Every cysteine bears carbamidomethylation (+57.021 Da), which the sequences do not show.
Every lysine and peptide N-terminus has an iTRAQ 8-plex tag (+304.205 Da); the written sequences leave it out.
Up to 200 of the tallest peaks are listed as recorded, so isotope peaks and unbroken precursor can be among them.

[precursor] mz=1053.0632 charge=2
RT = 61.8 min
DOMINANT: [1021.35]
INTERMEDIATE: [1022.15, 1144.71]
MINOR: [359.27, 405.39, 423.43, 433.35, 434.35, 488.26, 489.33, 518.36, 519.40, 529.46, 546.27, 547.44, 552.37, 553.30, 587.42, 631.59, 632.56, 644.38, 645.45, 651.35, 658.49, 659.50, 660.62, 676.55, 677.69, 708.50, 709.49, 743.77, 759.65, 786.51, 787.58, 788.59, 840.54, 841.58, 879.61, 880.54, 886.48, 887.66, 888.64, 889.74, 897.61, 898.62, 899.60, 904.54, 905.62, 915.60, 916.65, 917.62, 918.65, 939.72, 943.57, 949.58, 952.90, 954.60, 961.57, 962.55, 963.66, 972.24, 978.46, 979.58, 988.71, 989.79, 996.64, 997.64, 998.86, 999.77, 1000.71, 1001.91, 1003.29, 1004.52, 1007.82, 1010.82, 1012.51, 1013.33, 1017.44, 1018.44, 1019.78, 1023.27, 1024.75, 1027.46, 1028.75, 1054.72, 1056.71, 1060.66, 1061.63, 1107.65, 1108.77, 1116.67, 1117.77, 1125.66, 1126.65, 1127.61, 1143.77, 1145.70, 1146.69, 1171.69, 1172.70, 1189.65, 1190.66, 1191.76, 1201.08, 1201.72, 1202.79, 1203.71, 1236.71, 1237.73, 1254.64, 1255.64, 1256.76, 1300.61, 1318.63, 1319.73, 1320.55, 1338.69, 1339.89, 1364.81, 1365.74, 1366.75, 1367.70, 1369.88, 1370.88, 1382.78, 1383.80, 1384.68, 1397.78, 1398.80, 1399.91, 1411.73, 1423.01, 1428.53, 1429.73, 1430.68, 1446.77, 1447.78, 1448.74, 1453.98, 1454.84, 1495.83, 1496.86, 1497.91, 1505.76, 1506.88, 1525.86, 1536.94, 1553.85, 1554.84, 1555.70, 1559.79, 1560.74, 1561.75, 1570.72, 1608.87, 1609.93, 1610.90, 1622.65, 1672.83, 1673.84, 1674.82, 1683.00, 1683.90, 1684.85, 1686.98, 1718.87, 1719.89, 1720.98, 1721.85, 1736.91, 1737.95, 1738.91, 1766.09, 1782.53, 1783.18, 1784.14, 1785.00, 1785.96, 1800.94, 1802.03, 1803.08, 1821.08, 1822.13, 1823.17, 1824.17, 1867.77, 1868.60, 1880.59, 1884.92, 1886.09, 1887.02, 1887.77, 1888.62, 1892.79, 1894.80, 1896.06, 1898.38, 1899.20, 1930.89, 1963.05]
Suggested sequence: QLLQEEVGPVGVETM[Oxidation]R
Confidence: confident
Chemical formula: C83[13C]7H153N24[15N]O30S
Precursor error: -1.1 ppm
Intensity explained: 26%
Bonds covered: 9 of 15
Precursor neutral mass: 2104.112 Da
What each peak is:
904.54	y8
961.57	y9
1189.65	y11
1318.63	y12
1559.79	y14
1672.83	y15
433.35	b1
546.27	b2
659.50	b3
787.58	b4
916.65	b5
1144.71	b7
1201.72	b8
1397.78	b10
1683.00	b13
518.36	a2
434.35	b1 13C
547.44	b2 13C
660.62	b3 13C
788.59	b4 13C
905.62	y8 13C
917.62	b5 13C
962.55	y9 13C
1145.70	b7 13C
1190.66	y11 13C
1202.79	b8 13C
1319.73	y12 13C
1398.80	b10 13C
1560.74	y14 13C
1673.84	y15 13C
1683.90	b13 13C

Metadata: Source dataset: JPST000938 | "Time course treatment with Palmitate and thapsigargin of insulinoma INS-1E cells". The sample was obtained from Rattus rattus. Sample details: material: INS-1E insulinoma cells; strain: INS-1E. Digestion protease: trypsin. Acquisition: CID on LTQ Orbitrap Velos. Expect fragment mass errors of up to 0.5 m/z.